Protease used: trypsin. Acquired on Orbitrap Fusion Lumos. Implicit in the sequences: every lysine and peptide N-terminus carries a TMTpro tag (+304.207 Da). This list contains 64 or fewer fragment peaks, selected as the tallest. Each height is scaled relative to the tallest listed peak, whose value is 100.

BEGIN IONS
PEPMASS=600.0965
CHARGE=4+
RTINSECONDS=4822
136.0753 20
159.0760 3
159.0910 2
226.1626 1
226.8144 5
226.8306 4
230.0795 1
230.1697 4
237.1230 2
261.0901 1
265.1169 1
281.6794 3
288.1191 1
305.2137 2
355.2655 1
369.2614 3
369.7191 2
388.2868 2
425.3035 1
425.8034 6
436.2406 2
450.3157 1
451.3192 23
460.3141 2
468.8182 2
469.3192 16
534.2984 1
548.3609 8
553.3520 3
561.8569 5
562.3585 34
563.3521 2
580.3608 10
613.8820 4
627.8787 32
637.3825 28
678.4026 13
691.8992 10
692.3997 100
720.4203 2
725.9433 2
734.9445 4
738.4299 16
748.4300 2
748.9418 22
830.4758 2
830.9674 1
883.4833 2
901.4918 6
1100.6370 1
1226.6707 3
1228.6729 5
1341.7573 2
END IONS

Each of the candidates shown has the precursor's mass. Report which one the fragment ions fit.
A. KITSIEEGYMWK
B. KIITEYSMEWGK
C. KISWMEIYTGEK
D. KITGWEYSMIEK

Select C (KISWMEIYTGEK). Matched b and y ions stand at 4 for A, 4 for B, 15 for C and 5 for D.

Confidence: 99%
Assignments:
* 451.32 = y1
* 226.16 = y1^2+
* 580.36 = y2
* 637.38 = y3
* 738.43 = y4
* 369.72 = y4^2+
* 901.49 = y5
* 369.26 = b1^2+
* 425.80 = b2^2+
* 469.32 = b3^2+
* 562.36 = b4^2+
* 627.88 = b5^2+
* 692.40 = b6^2+
* 748.94 = b7^2+
* 830.48 = b8^2+
* 281.68 = y2-18^2+
* 720.42 = y4-18
* 883.48 = y5-18
* 460.31 = b3-18^2+
* 553.35 = b4-18^2+
* 159.08 = TG internal
* 237.12 = YT-28 internal
* 261.09 = ME internal
* 265.12 = YT internal
* 288.12 = TGE internal
* 136.08 = imm Y
* 159.09 = imm W
* 305.21 = tag ion